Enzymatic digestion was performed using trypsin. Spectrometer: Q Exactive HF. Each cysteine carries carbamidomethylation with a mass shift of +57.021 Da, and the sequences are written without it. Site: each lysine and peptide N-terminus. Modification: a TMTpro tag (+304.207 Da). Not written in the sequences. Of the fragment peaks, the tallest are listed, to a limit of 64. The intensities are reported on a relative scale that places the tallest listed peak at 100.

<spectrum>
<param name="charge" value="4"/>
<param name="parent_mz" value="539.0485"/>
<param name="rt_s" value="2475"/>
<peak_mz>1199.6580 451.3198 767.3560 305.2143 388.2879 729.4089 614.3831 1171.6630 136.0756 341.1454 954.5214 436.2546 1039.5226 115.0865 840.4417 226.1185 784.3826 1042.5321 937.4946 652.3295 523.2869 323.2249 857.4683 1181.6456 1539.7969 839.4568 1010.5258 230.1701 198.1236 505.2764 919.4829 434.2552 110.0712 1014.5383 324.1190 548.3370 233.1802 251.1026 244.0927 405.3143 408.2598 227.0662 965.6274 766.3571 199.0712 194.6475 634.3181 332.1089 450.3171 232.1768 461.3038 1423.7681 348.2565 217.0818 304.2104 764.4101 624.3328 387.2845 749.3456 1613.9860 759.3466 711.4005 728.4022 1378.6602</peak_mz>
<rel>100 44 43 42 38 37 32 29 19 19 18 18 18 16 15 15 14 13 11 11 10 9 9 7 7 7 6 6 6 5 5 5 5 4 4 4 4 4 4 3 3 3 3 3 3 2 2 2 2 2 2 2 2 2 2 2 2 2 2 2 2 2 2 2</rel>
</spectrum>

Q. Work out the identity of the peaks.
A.
1199.6580  b5
451.3198  y1
767.3560  b4
305.2143  tag ion
729.4089  y3
614.3831  y2
1171.6630  a5
136.0756  Y immonium
341.1454  internal-PQD
954.5214  y5
436.2546  b1
840.4417  y4-NH3
226.1185  internal-PQ
937.4946  y5-NH3
652.3295  b3
523.2869  b2
857.4683  y4
1181.6456  b5-H2O
1539.7969  b8
839.4568  y4-H2O
198.1236  internal-PQ-CO
505.2764  b2-H2O
548.3370  internal-DK
244.0927  internal-QD
408.2598  a1
199.0712  internal-SE-H2O
634.3181  b3-H2O
332.1089  internal-SED
217.0818  internal-SE
764.4101  internal-SEDK
624.3328  a3
749.3456  b4-H2O
711.4005  y3-H2O

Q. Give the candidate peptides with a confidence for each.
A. MSEDKPQDYK
Probability correct: 99%
Other candidates: -

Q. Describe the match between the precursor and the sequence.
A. From the calculated m/z, 539.0487, an error of -0.3 ppm follows.

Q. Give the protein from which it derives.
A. Catenin beta-1 (Ctnnb1, Q9WU82), residues 662 to 671.

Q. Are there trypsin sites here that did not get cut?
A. None.

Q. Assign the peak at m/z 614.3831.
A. m/z 614.3831 is labelled y2, which refers to the last 2 residues (YK), charge 1+.